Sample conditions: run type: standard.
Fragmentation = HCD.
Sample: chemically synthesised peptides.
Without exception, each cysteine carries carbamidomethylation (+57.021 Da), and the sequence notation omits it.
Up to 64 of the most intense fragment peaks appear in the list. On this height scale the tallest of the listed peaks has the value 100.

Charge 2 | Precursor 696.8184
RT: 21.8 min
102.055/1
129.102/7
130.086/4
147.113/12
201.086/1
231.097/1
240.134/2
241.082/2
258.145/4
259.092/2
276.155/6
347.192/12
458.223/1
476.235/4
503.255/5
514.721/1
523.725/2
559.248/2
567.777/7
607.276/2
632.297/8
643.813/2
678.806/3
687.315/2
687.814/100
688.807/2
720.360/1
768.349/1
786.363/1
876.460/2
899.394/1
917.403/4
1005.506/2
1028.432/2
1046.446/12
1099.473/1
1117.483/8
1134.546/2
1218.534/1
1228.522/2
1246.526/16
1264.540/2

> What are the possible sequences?
EEEERLMEAEK
Certainty: almost certain

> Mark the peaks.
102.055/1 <a1>
129.102/7 <y1-H2O>
130.086/4 <y1-NH3>
147.113/12 <y1>
201.086/1 <int(EA)>
231.097/1 <a2>
240.134/2 <unknown>
241.082/2 <b2-H2O>
258.145/4 <y2-H2O>
259.092/2 <b2>
276.155/6 <y2>
347.192/12 <y3>
458.223/1 <y4-H2O>
476.235/4 <y4>
503.255/5 <y8++>
514.721/1 <b8-H2O++>
523.725/2 <b8++>
559.248/2 <b9++>
567.777/7 <y9++>
607.276/2 <y5>
632.297/8 <y10++>
643.813/2 <unknown>
678.806/3 <unknown>
687.315/2 <unknown>
687.814/100 <precursor-H2O++>
688.807/2 <unknown>
720.360/1 <y6>
768.349/1 <b6-H2O>
786.363/1 <b6>
876.460/2 <y7>
899.394/1 <b7-H2O>
917.403/4 <b7>
1005.506/2 <y8>
1028.432/2 <b8-H2O>
1046.446/12 <b8>
1099.473/1 <b9-H2O>
1117.483/8 <b9>
1134.546/2 <y9>
1218.534/1 <a10>
1228.522/2 <b10-H2O>
1246.526/16 <b10>
1264.540/2 <unknown>

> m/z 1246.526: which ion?
m/z 1246.526 is identified as b10, representing the first 10 residues (EEEERLMEAE), charge 1+.

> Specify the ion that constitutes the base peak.
Ion precursor-H2O++ is the peak at m/z 687.814: the whole peptide after loss of water.

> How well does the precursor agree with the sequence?
Expected m/z 696.8192; deviation -1.2 ppm.

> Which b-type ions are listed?
b2, b6, b7, b8, b9 and b10.